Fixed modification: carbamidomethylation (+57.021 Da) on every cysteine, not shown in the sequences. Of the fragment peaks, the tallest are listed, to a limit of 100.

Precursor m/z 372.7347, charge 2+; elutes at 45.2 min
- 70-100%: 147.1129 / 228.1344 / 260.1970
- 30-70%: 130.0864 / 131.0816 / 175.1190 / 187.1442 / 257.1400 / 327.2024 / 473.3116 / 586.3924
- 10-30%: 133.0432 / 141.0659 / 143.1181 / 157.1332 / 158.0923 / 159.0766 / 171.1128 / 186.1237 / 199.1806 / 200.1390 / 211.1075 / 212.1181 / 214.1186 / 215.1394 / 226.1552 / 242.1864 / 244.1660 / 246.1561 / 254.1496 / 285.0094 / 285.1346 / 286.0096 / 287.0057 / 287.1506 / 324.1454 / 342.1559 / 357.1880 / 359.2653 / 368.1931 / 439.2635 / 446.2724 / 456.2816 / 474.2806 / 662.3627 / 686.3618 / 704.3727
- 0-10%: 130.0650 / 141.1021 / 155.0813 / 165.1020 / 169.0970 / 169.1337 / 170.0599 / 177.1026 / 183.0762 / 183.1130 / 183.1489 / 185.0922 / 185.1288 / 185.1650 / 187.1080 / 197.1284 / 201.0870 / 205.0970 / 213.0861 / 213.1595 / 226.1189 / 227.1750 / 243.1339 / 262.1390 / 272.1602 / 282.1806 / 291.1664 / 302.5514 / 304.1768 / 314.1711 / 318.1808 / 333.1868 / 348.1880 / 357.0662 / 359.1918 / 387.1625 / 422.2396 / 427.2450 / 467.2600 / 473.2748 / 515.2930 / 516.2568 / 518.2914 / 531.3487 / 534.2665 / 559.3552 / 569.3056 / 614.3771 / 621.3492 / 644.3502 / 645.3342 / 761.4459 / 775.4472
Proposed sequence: GTLNVLK (confidence 0.95)
Elemental formula: C33H61N9O10
Theoretical neutral mass: 743.4541 Da
Explained intensity: 36%
Backbone bonds with an ion: 5 of 6
Observed mass: 743.455 Da
Residues whose order the peaks leave open: G1-T2
Fragment annotation:
m/z 130.09: y1-NH3
m/z 131.08: a2
m/z 141.07: b2-H2O
m/z 147.11: y1
m/z 159.08: b2
m/z 242.19: y2-H2O
m/z 244.17: a3
m/z 254.15: b3-H2O
m/z 260.20: y2
m/z 272.16: b3
m/z 327.20: int. LNV
m/z 359.27: y3
m/z 368.19: b4-H2O
m/z 456.28: y4-NH3
m/z 467.26: b5-H2O
m/z 473.31: y4
m/z 586.39: y5

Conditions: The sample is from Cajanus cajan. Sample details: material: leaf. The proteins underwent trypsin digestion. Spectra were acquired on Q Exactive HF.